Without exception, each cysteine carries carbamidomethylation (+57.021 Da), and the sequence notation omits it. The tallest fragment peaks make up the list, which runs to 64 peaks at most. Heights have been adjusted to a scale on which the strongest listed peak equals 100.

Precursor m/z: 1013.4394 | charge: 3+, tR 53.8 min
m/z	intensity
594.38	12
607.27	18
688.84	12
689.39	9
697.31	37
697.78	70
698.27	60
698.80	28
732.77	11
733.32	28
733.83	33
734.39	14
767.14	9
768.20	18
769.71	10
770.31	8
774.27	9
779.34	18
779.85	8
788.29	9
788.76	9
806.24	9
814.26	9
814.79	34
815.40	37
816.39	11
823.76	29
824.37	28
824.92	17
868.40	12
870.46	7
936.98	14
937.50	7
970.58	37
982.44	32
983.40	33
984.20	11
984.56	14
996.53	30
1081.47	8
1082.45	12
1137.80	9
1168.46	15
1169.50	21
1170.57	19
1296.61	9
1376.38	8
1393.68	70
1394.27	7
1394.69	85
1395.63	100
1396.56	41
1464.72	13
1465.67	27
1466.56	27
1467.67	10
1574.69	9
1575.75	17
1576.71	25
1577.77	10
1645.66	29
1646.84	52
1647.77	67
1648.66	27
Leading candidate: ITHLETCGTCTGSGVAPGASVNTCGTCGGR 0.90
Formula: C118H196N40O46S4; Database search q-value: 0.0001; From protein: Uncharacterized protein (AB1Y20_017101, A0AB34IBE3); Position in protein: 198-227; Protein's organism: Prymnesium parvum
Fragment annotation: 594.38 [b5]; 607.27 [y6]; 697.31 [y14++]; 733.32 [y15++]; 767.14 [y7]; 788.29 [b15++]; 823.76 [b16++]; 868.40 [y8]; 970.58 [b20-H2O++]; 982.44 [y9]; 1081.47 [y10]; 1168.46 [y11]; 1296.61 [y13]; 1393.68 [y14]; 1464.72 [y15]; 1574.69 [b15]; 1645.66 [b16]

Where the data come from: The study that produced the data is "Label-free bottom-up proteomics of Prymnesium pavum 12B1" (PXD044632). Organism of origin: Prymnesium parvum. The sample: strain: 12B1; material: lyophilized cell pellet; extract: tryptic peptides (urea/SDS lysate). Proteins were subjected to digestion with trypsin. MS/MS on Orbitrap Fusion, fragmentation by CID. Fragments were measured at unit resolution, so match them within 0.5 m/z.